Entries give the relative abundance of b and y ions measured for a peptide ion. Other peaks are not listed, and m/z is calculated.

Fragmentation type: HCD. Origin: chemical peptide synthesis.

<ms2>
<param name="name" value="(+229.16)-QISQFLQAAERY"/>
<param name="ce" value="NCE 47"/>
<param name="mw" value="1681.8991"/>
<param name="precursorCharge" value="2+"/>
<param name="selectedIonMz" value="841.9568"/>
<mz_array>182.0812 338.1823 358.2288 467.2249 471.3128 538.2620 558.3448 609.2991 686.4034 737.3577 833.4719 850.4418 946.5559 997.5101 1074.6145 1125.5687 1212.6007 1325.6848 1345.7313</mz_array>
<intensity_array>3 22 100 4 34 5 31 7 65 4 40 4 9 4 3 2 4 4 2</intensity_array>
<assignment>"y(1)" "y(2)" "b(1)" "y(3)" "b(2)" "y(4)" "b(3)" "y(5)" "b(4)" "y(6)" "b(5)" "y(7)" "b(6)" "y(8)" "b(7)" "y(9)" "y(10)" "y(11)" "b(10)"</assignment>
</ms2>

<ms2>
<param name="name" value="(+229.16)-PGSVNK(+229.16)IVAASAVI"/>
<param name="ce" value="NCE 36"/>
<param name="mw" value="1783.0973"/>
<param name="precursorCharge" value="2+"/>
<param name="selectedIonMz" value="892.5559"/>
<mz_array>231.1703 384.2444 471.2765 570.3448 577.8685 627.4027 662.9213 698.4398 741.9559 777.4744 827.0086 1041.6458 1154.7297 1253.7982 1324.8353 1395.8724</mz_array>
<intensity_array>4 3 4 4 40 58 65 72 100 79 51 3 3 3 3 2</intensity_array>
<assignment>"y(2)" "b(2)" "b(3)" "b(4)" "b(7)^2" "b(8)^2" "b(9)^2" "b(10)^2" "b(11)^2" "b(12)^2" "b(13)^2" "b(6)" "b(7)" "b(8)" "b(9)" "b(10)"</assignment>
</ms2>

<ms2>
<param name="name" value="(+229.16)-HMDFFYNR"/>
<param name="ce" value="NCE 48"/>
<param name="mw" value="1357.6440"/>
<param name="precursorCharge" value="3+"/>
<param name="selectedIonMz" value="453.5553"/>
<mz_array>175.1190 184.1182 249.6384 289.1619 307.1519 367.2291 452.2252 498.2696 599.2936 613.2966 746.3621</mz_array>
<intensity_array>36 12 1 13 14 100 21 8 10 24 3</intensity_array>
<assignment>"y(1)" "b(1)^2" "b(2)^2" "y(2)" "b(3)^2" "b(1)" "y(3)" "b(2)" "y(4)" "b(3)" "y(5)"</assignment>
</ms2>

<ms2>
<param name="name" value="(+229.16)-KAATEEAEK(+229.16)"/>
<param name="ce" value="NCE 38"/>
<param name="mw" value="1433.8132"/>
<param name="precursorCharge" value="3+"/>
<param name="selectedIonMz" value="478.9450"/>
<mz_array>376.2757 429.3023 500.3394 505.3183 576.3555 601.3871 705.3980 730.4297 834.4406 859.4723</mz_array>
<intensity_array>100 52 55 73 77 26 29 23 9 7</intensity_array>
<assignment>"y(1)" "b(2)" "b(3)" "y(2)" "y(3)" "b(4)" "y(4)" "b(5)" "y(5)" "b(6)"</assignment>
</ms2>